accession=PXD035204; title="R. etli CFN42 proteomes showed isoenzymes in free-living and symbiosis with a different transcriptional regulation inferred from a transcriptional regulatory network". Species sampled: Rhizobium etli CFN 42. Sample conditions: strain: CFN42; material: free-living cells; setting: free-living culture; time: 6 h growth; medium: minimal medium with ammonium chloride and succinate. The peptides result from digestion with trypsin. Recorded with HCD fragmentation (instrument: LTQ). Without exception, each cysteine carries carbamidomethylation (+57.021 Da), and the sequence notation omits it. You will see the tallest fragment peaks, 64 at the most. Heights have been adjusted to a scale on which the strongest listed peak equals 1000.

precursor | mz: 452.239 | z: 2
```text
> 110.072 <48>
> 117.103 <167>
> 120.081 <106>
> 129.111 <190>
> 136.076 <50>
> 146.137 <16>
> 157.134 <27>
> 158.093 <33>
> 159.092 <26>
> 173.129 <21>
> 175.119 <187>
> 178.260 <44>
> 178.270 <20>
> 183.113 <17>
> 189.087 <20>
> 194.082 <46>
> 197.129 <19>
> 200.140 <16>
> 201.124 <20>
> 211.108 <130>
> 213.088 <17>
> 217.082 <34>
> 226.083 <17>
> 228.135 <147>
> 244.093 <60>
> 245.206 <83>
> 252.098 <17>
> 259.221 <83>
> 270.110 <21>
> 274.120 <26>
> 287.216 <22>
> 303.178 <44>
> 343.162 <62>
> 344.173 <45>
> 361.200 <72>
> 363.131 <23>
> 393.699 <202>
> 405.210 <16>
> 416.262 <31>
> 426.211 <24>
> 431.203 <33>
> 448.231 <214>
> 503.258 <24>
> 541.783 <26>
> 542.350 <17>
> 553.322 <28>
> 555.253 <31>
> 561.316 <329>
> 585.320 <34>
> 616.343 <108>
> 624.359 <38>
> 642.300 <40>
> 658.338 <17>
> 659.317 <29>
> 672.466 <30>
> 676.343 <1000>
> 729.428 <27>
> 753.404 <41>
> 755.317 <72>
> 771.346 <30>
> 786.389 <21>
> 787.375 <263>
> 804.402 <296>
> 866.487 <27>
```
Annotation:
- y1+ +R, 175.119
- y2+ +W, 361.200
- y3+ +S, 448.231
- y4+ +L, 561.316
- y5+ +D, 676.343
- y6+ +Q, 804.402
- b2+ +VQ, 228.135
- b3+ +D, 343.162
- y1-NH3+, 158.093
- y2-NH3+, 344.173
- y3-NH3+, 431.203
- y5-H2O+, 658.338
- y5-NH3+, 659.317
- y6-H2O+, 786.389
- y6-NH3+, 787.375
- y6-H2O++, 393.699
- b2-NH3+, 211.108
- a2+, 200.140
- LS-CO internal, 173.129
- LS-H2O internal, 183.113
- LS internal, 201.124
- QD internal, 244.093
- SW internal, 274.120
- imm(W), 159.092
Best match: VQDLSWR
Reliability: firm, 99%
PTMs: none
Molecular formula: C40H62N12O12
Share of listed intensity explained: 65%
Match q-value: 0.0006
Protein: Methionine synthase (metH, Q2K667)
Residues the ladder does not order: none